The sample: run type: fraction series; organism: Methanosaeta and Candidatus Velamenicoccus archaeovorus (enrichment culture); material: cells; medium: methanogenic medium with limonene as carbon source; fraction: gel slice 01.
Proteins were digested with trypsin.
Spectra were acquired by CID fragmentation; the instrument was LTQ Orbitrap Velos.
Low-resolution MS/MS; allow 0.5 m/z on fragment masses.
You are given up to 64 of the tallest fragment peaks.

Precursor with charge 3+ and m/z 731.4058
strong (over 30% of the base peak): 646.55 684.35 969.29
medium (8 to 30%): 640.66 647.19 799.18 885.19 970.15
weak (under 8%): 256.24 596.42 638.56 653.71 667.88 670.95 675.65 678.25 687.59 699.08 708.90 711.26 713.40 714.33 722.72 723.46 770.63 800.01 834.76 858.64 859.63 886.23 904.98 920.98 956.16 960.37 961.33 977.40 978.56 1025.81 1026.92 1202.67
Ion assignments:
858.64: y8
799.18: y15^2
834.76: y16^2 +A
885.19: y17^2 +T
920.98: y18^2 +A
969.29: y19^2 +P
646.55: y19^3
1025.81: y20^2 +I
684.35: y20^3
596.42: b7
640.66: y19-H2O^3
859.63: y8+i
Proposed sequence: AAIPATAGGVFYSKPVTATEIK
Certainty: fairly high
Also possible: -
Modifications: none; Theoretical neutral mass: 2191.1889 Da; Explained intensity: 78%; Cleavages seen: 7 of 21; Measured neutral mass: 2191.196 Da